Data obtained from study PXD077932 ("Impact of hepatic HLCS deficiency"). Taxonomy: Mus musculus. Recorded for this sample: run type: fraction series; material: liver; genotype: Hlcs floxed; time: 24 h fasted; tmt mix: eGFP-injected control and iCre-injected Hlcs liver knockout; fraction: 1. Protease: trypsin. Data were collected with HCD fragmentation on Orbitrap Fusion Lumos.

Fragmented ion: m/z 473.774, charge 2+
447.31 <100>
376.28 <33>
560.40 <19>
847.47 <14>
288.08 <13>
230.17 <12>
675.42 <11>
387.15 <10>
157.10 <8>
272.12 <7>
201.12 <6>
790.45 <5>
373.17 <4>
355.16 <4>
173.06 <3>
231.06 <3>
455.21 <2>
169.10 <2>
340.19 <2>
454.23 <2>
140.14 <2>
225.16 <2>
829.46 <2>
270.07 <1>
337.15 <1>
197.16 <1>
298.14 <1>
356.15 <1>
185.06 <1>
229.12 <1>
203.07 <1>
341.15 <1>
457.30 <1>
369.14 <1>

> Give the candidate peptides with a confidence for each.
#1 VGDDIAK[TMT6plex] [0.99]

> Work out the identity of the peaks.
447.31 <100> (y2)
376.28 <33> (y1)
560.40 <19> (y3)
847.47 <14> (y6)
288.08 <13> (internal GDD)
230.17 <12> (whole tag)
675.42 <11> (y4)
387.15 <10> (b4)
157.10 <8> (b2)
272.12 <7> (b3)
201.12 <6> (internal DI-CO)
790.45 <5> (y5)
373.17 <4> (unknown)
355.16 <4> (unknown)
173.06 <3> (internal GD)
231.06 <3> (internal DD)
455.21 <2> (unknown)
169.10 <2> (unknown)
340.19 <2> (unknown)
454.23 <2> (unknown)
140.14 <2> (unknown)
225.16 <2> (unknown)
829.46 <2> (y6-H2O)
270.07 <1> (unknown)
337.15 <1> (unknown)
197.16 <1> (unknown)
298.14 <1> (unknown)
356.15 <1> (unknown)
185.06 <1> (unknown)
229.12 <1> (internal DI)
203.07 <1> (internal DD-CO)
341.15 <1> (unknown)
457.30 <1> (unknown)
369.14 <1> (b4-H2O)

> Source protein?
Large ribosomal subunit protein uL11 (Rpl12, P35979), residues 42 to 48.

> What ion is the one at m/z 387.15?
That peak, m/z 387.15, is b4: the first 4 residues (VGDD), charge 1+.

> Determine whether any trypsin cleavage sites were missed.
Missed cleavages: none.

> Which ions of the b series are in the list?
b2, b3 and b4.